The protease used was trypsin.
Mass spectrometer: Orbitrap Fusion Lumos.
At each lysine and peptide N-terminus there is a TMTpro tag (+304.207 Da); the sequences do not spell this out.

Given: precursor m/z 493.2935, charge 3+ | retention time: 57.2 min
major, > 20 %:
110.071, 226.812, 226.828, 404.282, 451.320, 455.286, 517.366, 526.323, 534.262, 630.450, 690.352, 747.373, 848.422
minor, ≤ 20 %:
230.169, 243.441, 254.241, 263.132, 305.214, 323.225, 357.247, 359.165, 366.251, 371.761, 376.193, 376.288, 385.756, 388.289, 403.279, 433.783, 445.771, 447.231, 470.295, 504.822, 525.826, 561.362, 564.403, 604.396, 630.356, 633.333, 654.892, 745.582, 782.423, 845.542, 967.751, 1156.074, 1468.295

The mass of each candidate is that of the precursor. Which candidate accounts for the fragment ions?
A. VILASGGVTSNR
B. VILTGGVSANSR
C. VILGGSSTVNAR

B (VILTGGVSANSR). b and y ions with a match: 8 for A, 11 for B and 4 for C.

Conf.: 0.99
Fragment assignments: whole tag at 305.214, y3-NH3 at 359.165, y3 at 376.193, a1 at 376.288, b1 at 404.282, y4 at 447.231, b2 at 517.366, y5 at 534.262, b3 at 630.450, y6 at 633.333, y7 at 690.352, y8 at 747.373, b6 at 845.542, y9 at 848.422